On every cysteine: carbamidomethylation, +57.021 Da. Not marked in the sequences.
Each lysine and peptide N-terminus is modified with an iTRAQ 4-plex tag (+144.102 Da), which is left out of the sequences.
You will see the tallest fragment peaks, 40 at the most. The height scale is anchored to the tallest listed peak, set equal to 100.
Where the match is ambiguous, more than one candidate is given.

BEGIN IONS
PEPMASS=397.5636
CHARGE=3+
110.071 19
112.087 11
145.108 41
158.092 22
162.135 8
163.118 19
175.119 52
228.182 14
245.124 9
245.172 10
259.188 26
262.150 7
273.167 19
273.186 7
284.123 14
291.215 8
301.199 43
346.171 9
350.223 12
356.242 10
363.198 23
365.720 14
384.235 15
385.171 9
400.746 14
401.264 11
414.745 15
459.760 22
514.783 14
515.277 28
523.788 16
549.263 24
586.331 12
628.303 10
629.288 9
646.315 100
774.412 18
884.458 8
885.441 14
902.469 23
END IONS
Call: QKPGETSR
Chance of being right: 99%
Modifications: only the fixed ones
Calculated monoisotopic mass: 1189.6659 Da
Precursor mass error: +2.6 ppm
Matched intensity: 56%
Source protein: Activated RNA polymerase II transcriptional coactivator p15 (Sub1, P11031)
Position in protein: 40-47
Taxon: Mus musculus
Stretches of unproven order: none
Fragment assignments: 646.315 [y(6)]; 175.119 [y(1)]; 145.108 [cleaved tag]; 549.263 [y(5)]; 363.198 [y(3)]; 459.760 [y(7) 2+]; 158.092 [y(1)-NH3]; 273.167 [b(1)]; 414.745 [b(5) 2+]; 284.123 [int(PGE)]; 350.223 [b(4) 2+]; 112.087 [imm(R-NH3)]; 245.172 [a(1)]; 628.303 [y(6)-H2O]; 245.124 [y(2)-NH3]; 346.171 [y(3)-NH3]; 385.171 [int(PGET)]; 629.288 [y(6)-NH3]; 273.186 [b(2) 2+]; 262.150 [y(2)]

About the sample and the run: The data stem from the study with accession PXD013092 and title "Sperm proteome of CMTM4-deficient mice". The biological source of the sample is Mus musculus. Recorded for this sample: material: sperm; itraq mix: Cmtm4 knockout and wild type. The proteins were cleaved with trypsin. The data come from Q Exactive.